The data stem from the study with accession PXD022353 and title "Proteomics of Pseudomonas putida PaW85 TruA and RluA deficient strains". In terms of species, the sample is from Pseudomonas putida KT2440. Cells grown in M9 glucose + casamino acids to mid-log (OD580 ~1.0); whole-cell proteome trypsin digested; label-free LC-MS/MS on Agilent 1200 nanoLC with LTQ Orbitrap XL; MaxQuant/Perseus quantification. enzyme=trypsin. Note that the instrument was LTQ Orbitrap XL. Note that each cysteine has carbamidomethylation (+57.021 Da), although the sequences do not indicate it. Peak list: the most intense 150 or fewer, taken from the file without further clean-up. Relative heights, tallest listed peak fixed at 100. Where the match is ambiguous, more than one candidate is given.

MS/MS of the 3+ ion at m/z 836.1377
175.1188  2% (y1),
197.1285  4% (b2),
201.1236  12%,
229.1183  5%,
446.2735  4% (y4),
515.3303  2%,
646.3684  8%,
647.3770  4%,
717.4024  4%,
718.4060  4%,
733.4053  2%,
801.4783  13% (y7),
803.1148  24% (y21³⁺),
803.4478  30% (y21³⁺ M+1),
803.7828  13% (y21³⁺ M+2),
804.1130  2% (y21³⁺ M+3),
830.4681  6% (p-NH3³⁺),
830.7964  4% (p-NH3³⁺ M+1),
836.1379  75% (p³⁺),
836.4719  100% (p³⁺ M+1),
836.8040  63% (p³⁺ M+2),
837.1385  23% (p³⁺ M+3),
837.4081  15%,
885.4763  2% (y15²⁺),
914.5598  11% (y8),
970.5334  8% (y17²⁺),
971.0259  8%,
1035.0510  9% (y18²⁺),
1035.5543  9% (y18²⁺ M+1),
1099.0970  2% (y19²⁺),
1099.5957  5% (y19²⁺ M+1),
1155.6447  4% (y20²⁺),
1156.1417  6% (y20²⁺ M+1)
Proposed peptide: VPLKEGIFKDAEQHLELLGLTR
Estimated probability: 65%
Not ruled out: VPLKEGIFKDAEQHLELLGITR, probability 25%
Measured neutral mass: 2505.391 Da